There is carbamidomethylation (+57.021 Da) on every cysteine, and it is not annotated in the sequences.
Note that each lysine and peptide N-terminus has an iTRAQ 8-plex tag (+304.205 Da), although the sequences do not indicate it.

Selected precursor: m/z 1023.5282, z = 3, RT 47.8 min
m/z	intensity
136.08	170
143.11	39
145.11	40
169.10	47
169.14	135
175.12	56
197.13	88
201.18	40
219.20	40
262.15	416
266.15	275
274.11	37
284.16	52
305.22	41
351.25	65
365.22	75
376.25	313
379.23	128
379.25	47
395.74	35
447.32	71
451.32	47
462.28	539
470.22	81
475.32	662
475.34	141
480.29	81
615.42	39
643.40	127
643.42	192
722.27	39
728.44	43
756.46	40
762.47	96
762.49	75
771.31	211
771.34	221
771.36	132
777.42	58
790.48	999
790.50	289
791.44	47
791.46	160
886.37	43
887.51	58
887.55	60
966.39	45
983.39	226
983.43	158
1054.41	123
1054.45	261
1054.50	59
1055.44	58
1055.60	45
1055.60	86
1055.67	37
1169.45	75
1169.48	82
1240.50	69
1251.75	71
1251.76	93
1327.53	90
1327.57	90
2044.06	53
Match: AVPAFPPALTYLPVSADAPDGSSYDSR
Estimated confidence: secure, 99%
Modified residues: only the fixed ones | Share of listed intensity explained: 55% | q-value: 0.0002 | Order not shown by the fragments: P3-A4, P6-A8, L9-V14, G21-D25
Annotated peaks:
136.08 imm Y
175.12 y1
262.15 y2
266.15 PPA internal
284.16 PVS internal
305.22 tag ion
376.25 b1
379.23 PPAL internal
447.32 a2
470.22 PVSAD internal
475.32 b2
615.42 a4
643.40 b4
771.34 y7
790.48 b5
886.37 y8
966.39 y9-NH3
983.39 y9
1054.45 y10
1055.60 b8
1169.48 y11
1240.50 y12
1251.75 b10-H2O
1327.53 y13

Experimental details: The biological source of the sample is Arachis hypogaea. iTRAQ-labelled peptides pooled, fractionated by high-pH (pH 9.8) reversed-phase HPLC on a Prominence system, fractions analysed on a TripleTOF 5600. Recorded for this sample: run type: fraction series; material: shell; extract: high-pH reversed-phase peptide fraction; itraq channels: mixed treatment conditions. Enzyme: trypsin. Measured on TripleTOF 5600.